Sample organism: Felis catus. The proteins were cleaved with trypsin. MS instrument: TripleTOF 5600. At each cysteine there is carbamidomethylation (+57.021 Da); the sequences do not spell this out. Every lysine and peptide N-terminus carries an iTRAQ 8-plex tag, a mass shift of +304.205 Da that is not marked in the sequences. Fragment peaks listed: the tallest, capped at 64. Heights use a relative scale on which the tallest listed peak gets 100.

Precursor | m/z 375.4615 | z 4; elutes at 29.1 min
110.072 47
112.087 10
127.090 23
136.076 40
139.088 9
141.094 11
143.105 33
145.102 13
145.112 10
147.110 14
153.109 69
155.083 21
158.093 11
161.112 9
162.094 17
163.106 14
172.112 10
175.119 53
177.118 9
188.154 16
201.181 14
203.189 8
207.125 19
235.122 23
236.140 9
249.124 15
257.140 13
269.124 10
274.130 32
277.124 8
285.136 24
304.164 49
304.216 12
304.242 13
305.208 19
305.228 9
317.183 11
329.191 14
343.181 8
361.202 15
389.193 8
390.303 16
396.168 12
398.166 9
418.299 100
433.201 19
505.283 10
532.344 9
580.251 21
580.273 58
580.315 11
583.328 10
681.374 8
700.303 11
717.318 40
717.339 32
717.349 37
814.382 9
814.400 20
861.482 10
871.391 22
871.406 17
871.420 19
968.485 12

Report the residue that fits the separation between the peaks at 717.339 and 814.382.
Observed 97.043, residue mass 97.053, matched to proline (P).

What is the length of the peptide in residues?
10 residues in total.

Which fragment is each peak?
y1	175.119
y2	304.164
y3	433.201
y4	580.273
y5	717.339
y6	814.382
y7	871.406
b1	418.299
y1-NH3	158.093
y5-NH3	700.303
a1	390.303
internal PGPH	389.193
imm. H	110.072
imm. R-NH3	112.087

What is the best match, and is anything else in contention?
* ILPGPHFEER (confident)